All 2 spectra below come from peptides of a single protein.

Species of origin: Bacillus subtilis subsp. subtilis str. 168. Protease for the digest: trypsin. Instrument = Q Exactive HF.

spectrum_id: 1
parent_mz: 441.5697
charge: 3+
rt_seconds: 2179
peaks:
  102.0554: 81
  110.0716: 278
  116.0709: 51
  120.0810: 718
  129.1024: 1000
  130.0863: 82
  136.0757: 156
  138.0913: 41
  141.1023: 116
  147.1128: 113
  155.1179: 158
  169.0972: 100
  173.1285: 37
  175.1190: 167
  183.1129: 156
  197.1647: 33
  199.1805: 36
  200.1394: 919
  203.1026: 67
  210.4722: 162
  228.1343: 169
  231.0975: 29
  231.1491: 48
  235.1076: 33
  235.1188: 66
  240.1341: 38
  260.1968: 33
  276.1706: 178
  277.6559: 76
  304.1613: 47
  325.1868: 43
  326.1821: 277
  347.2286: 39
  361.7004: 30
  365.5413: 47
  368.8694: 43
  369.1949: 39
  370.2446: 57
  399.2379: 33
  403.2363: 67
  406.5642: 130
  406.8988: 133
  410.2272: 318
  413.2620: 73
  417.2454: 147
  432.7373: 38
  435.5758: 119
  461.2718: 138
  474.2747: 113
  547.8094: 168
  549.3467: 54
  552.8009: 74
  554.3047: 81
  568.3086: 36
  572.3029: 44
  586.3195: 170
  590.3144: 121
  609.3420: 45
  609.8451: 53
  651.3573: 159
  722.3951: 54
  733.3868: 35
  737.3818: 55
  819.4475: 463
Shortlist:
  KQLTDFENSLK: 99%
Annotation:
102.0554,imm. E
120.0810,b2-18^2
129.1024,y1-18
130.0863,y1-17
147.1128,y1
240.1341,b2-17
260.1968,y2
347.2286,y3
369.1949,y6^2
370.2446,b3
461.2718,y4
568.3086,b5-18
572.3029,y5-18
586.3195,b5
590.3144,y5
733.3868,b6
737.3818,y6

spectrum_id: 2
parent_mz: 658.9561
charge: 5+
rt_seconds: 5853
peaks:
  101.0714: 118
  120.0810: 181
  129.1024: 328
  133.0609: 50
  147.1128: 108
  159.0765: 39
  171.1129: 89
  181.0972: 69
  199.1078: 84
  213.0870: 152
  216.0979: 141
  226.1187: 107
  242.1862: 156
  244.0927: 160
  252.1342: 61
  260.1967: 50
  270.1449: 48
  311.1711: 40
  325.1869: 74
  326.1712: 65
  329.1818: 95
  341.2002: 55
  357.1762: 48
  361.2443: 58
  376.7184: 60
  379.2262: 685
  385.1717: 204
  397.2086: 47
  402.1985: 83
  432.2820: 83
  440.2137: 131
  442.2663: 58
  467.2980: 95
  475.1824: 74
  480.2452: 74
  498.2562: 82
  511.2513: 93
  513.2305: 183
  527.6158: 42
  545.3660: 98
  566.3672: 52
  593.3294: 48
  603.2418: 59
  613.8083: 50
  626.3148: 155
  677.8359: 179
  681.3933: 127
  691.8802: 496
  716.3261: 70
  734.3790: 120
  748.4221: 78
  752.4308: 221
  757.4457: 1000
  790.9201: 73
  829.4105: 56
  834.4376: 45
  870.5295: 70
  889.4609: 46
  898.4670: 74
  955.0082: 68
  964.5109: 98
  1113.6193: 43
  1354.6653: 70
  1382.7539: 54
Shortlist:
  KLPQVDAPDFDQILSQLPTADQLPDIATIK: 99%
Annotation:
101.0714,imm. Q
120.0810,imm. F
129.1024,y1-18
147.1128,y1
171.1129,internal PT-28
181.0972,internal PT-18
199.1078,internal PT
213.0870,internal PD
216.0979,internal SQ
226.1187,internal PQ
242.1862,b2
244.0927,internal DQ
252.1342,internal PTA-18
260.1967,y2
270.1449,internal PTA
311.1711,internal LSQ-18
325.1869,internal PQV
326.1712,internal LPD
329.1818,internal LSQ
341.2002,b6^2
357.1762,internal DQI
361.2443,y3
376.7184,b7^2
379.2262,y7^2
385.1717,internal PTAD
397.2086,internal PDIA
432.2820,y4
440.2137,internal PQVD
442.2663,internal QILS
467.2980,b4
475.1824,internal PDFD
498.2562,internal PDIAT
511.2513,internal PQVDA
513.2305,internal PTADQ
545.3660,y5
566.3672,b5
603.2418,internal PDFDQ
613.8083,b11^2
626.3148,internal PTADQL
677.8359,b12^2
681.3933,b6
691.8802,y13^2
716.3261,internal PDFDQI
734.3790,b13^2
748.4221,y14^2
752.4308,b7
757.4457,y7
790.9201,b14^2
834.4376,b15^2
870.5295,y8
889.4609,b16-18^2
898.4670,b16^2
955.0082,b17^2
964.5109,b9
1113.6193,y10
1354.6653,b12
1382.7539,y13

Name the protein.
Uncharacterized protein YhgE (yhgE, P32399).

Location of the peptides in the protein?
KQLTDFENSLK (340-350), KLPQVDAPDFDQILSQLPTADQLPDIATIK (381-410).

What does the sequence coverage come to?
The sequence coverage is 41 of 775 residues, equal to 5%.